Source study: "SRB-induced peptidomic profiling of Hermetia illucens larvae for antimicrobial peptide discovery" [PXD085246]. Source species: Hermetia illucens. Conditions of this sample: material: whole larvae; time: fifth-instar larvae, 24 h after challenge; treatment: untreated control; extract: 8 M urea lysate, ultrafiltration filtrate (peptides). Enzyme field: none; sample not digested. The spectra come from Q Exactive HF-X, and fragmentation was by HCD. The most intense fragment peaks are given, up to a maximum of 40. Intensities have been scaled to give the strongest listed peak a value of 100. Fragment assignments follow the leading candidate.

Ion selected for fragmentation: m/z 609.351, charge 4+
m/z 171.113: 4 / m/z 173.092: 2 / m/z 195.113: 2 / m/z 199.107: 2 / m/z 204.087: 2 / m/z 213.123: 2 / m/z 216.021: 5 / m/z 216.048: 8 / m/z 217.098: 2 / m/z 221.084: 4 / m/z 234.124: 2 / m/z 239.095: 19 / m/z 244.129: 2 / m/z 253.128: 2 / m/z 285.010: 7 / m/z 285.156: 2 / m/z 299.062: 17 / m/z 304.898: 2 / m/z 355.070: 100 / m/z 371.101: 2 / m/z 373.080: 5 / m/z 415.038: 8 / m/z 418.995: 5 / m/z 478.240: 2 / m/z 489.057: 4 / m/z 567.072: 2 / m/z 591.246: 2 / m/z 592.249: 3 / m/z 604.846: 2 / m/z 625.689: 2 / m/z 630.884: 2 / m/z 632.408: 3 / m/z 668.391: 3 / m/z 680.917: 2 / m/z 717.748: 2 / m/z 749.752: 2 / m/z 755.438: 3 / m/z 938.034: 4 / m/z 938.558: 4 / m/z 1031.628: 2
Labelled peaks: 632.408 -> y6, 1031.628 -> y10, 630.884 -> y12^2+ +TK, 938.034 -> y19^2+, 625.689 -> y19^3+, 668.391 -> y20^3+ +K, 171.113 -> b2 +AV, 285.156 -> b3 +N, 604.846 -> precursor-H2O^4+
Top candidate: AVNFKDASGGKVTKAAEKATKGKK
Posterior probability: 90%
Elemental formula: C106H184N32O33; Monoisotopic mass: 2433.3704 Da; Matched intensity: 9%; Species: Hermetia illucens; Measured neutral mass: 2433.375 Da; Order not shown by the fragments: A1-V2, D6-V12, T13-K14, A15-K18, A19-K24